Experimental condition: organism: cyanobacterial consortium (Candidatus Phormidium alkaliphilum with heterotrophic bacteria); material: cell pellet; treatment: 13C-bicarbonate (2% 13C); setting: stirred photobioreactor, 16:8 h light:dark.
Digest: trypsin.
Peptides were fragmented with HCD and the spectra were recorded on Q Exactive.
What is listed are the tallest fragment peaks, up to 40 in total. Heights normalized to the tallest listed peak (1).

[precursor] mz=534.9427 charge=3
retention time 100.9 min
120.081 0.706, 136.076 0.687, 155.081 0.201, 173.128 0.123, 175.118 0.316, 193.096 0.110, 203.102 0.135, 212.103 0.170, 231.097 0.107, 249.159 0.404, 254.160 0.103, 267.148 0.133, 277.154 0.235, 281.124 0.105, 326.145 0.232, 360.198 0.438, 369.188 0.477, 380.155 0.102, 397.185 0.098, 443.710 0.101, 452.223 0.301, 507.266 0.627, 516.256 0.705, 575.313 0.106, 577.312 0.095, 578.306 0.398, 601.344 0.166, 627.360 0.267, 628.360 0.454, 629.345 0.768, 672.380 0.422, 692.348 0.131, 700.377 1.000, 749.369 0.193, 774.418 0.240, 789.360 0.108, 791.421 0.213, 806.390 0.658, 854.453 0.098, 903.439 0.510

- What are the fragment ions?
  175.118 [y1 +R], 360.198 [y3 +GQ], 507.266 [y4 +F], 578.306 [y5 +A], 692.348 [y6 +N], 749.369 [y7 +G], 806.390 [y8 +G], 903.439 [y9 +P], 452.223 [y9++], 254.160 [b2 +RP], 369.188 [b3 +D], 516.256 [b4 +F], 629.345 [b5 +I], 700.377 [b6 +A], 854.453 [b8 +PG], 789.360 [y8-NH3], 443.710 [y9-NH3++], 601.344 [a5], 672.380 [a6], 155.081 [int(PG)], 212.103 [int(PGG)], 326.145 [int(PGGN)], 397.185 [int(PGGNA)], 120.081 [imm(F)]

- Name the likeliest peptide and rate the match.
  RPDFIAPGGNAFGQR (confidence 99%)